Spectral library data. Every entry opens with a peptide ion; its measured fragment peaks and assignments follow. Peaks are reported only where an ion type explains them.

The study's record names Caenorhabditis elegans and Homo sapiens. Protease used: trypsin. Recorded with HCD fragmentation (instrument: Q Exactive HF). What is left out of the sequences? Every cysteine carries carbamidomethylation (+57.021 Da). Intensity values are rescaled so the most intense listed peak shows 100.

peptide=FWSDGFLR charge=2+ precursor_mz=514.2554
86.097/100% "Imm-L/I";120.081/77% "Imm-F";159.091/18% "Imm-W";175.119/25% "y1";306.159/18% "a2";492.293/25% "y4";
607.322/4% "y5";694.352/38% "y6";880.431/7% "y7"
Conf.: 99%

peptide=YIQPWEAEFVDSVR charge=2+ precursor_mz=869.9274
120.081/17% "Imm-F";136.076/40% "Imm-Y";159.092/36% "Imm-W";175.119/16% "y1";242.151/6% "int IQ";249.160/62% "a2";
256.145/11% "int PW-CO";277.155/21% "b2";284.139/11% "int PW";316.129/8% "int WE";361.221/31% "y3";395.171/8% "int PWE-H2O";
405.213/8% "b3";413.181/9% "int PWE";722.384/14% "y6";722.846/25% "y12-H2O^2";851.428/16% "y7";922.465/33% "y8";
1051.509/22% "y9";1237.584/15% "y10";1334.638/100% "y11";1445.675/9% "y12-NH3"
Conf.: 99%

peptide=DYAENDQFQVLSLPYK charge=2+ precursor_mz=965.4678
136.076/17% "Imm-Y";147.113/19% "y1";173.092/6% "int AE-CO";201.088/18% "int AE";201.122/5% "int LS";226.082/5% "int EN-H2O";
228.134/5% "int QV";230.078/5% "int ND";233.129/28% "int PY-CO";235.107/4% "int YA";244.093/7% "int EN";251.103/67% "a2";
261.124/18% "int PY";276.134/7% "int QF";279.098/51% "b2";310.176/19% "y2";315.128/5% "int AEN";341.109/8% "int END-H2O";
350.135/19% "b3";358.134/7% "int NDQ";359.120/4% "int END";375.205/5% "int FQV";389.220/6% "y3-H2O";407.229/100% "y3";
430.156/6% "int AEND";520.313/17% "y4";607.346/19% "y5";720.431/17% "y6";819.494/10% "y7";947.562/8% "y8";
1094.630/10% "y9";1337.701/4% "y11";1451.763/7% "y12"
Conf.: 99%

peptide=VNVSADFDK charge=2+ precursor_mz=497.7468
72.082/65% "Imm-V";84.082/16% "Imm-K-NH3";120.081/100% "Imm-F";129.102/20% "y1-H2O";130.087/12% "y1-NH3";147.113/27% "y1";
159.077/5% "int SA";169.097/15% "int VS-H2O";186.124/15% "a2";187.107/5% "int VS";197.092/14% "b2-NH3";214.119/40% "b2";
262.141/12% "y2";274.102/8% "int SAD";409.211/14% "y3";595.273/10% "y5";682.306/23% "y6";781.372/10% "y7";
895.419/6% "y8"
Conf.: 99%